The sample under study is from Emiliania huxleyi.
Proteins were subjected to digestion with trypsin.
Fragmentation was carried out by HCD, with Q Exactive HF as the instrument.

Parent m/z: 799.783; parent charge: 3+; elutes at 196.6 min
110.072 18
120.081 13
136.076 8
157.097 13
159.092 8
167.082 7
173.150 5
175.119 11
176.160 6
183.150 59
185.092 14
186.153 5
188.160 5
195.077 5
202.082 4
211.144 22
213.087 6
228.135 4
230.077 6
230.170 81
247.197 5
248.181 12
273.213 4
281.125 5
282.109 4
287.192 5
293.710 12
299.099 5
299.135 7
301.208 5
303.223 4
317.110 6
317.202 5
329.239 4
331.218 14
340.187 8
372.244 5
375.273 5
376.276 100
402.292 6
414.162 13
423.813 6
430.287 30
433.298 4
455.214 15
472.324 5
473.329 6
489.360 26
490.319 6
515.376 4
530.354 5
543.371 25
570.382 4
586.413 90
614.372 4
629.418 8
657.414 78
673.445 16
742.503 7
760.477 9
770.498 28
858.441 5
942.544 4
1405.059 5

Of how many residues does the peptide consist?
18 residues in total.

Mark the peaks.
- y1, 376.276
- y2, 489.360
- y3, 586.413
- y3++, 293.710
- y4, 673.445
- y5, 760.477
- b1, 331.218
- b2, 430.287
- b3, 543.371
- b4, 657.414
- b5, 770.498
- a1, 303.223
- a2, 402.292
- a3, 515.376
- a4, 629.418
- a5, 742.503
- int PS-CO, 157.097
- int PS-H2O, 167.082
- int LP-CO, 183.150
- int PS, 185.092
- int SN, 202.082
- int LP, 211.144
- int DP, 213.087
- int LN, 228.135
- int ND, 230.077
- int PSN-H2O, 281.125
- int SND-H2O, 299.099
- int PSN, 299.135
- int SND, 317.110
- int PIE, 340.187
- int DPSN, 414.162
- int PIED, 455.214
- whole tag, 230.170

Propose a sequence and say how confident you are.
[+229.1629]-TVLNLPIEDPSNDSSPLK[+229.1629]
Assignment confidence: 99%
Competing matches: none

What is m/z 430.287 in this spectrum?
The ion b2 accounts for m/z 430.287: the first 2 residues (TV), charge 1+.